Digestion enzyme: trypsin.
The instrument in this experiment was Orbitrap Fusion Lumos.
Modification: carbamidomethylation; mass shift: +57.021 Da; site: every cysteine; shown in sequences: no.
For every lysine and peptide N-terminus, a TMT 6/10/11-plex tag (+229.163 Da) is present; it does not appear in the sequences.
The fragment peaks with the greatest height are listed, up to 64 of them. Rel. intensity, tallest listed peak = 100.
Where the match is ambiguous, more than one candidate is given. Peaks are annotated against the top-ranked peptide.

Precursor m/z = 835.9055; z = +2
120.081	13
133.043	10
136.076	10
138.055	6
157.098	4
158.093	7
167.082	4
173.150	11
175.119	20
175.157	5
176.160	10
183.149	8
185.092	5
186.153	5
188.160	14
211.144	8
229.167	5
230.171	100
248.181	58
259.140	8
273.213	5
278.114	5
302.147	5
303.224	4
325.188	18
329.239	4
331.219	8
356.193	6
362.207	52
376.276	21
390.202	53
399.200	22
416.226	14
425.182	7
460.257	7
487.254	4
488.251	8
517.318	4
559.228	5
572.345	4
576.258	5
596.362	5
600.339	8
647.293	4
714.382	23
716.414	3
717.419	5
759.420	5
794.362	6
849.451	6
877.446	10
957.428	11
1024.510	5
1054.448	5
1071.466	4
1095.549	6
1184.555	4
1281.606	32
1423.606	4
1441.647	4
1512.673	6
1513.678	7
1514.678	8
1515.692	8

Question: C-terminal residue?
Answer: Residue: arginine (R).

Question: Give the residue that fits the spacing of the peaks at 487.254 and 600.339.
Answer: gap=113.085; residue=leucine or isoleucine (L/I); residue mass=113.084

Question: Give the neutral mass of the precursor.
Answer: 1669.796 Da, calculated as (m/z − 1.00728) × 2.

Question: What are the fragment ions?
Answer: [(175.12, "y1 +R"), (416.23, "y4 +PSG"), (576.26, "y5 +C"), (647.29, "y6 +A"), (794.36, "y7 +F"), (957.43, "y8 +Y"), (1071.47, "y9 +N"), (1184.56, "y10 +L"), (1281.61, "y11 +P"), (390.20, "b1 +C"), (487.25, "b2 +P"), (600.34, "b3 +L"), (714.38, "b4 +N"), (877.45, "b5 +Y"), (1024.51, "b6 +F"), (1095.55, "b7 +A"), (158.09, "y1-NH3"), (302.15, "y3-NH3"), (399.20, "y4-NH3"), (559.23, "y5-NH3"), (1054.45, "y9-NH3"), (362.21, "a1"), (572.35, "a3"), (849.45, "a5"), (157.10, "PS-CO internal"), (167.08, "PS-H2O internal"), (183.15, "PL-CO internal"), (185.09, "PS internal"), (211.14, "PL internal"), (278.11, "NY internal"), (325.19, "PLN internal"), (425.18, "NYF internal"), (488.25, "PLNY internal"), (120.08, "F immonium"), (133.04, "C(cam) immonium"), (136.08, "Y immonium"), (230.17, "intact tag")]

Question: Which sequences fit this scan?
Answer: CPLNYFACPSGR
Reliability: firm

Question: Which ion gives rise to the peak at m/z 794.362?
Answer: m/z 794.362 is assigned as y7, that is, the last 7 residues (FACPSGR), charge 1+.